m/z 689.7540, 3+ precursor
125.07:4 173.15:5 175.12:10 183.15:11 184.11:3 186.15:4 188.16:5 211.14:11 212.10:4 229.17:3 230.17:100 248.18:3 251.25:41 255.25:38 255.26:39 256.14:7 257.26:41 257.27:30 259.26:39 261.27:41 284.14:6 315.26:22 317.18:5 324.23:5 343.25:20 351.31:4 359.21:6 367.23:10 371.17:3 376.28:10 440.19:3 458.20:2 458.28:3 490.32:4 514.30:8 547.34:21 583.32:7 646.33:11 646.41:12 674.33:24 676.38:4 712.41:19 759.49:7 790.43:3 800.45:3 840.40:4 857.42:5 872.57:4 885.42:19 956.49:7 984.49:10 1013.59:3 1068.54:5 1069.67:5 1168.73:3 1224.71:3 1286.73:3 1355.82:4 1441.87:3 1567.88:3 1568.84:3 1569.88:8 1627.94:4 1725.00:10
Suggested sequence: [TMT6plex]-LPWSSVVK[TMT6plex]PAANLAR [0.90]
Chemical formula: C90[13C]8H161N23[15N]2O23
Precursor mass error: -0.2 ppm
Intensity explained: 26%
Cleavages seen: 8 of 14
Source protein: Uncharacterized protein (MGAL_10B063494, A0A8B6GCT2)
Measured neutral mass: 2066.240 Da
Order not shown by the fragments: P9-A14
Peak assignments:
y1 175.12
whole tag 230.17
a1 315.26
b1 343.25
y7 712.41
b5 800.45
y8 1069.67
y9 1168.73
y12 1441.87
y13 1627.94
y14 1725.00

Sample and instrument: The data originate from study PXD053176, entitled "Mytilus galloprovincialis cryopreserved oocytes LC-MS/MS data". The specimen is from Mytilus galloprovincialis. Conditions of this sample: material: oocytes; multiplexed conditions: seawater control, DMSO 1.5 M, ethylene glycol 1.5 M, each cryoprotectant with flash freezing or monitored slow freezing; fraction: 8. The proteins were cleaved with trypsin. Instrument used: LTQ Orbitrap Elite.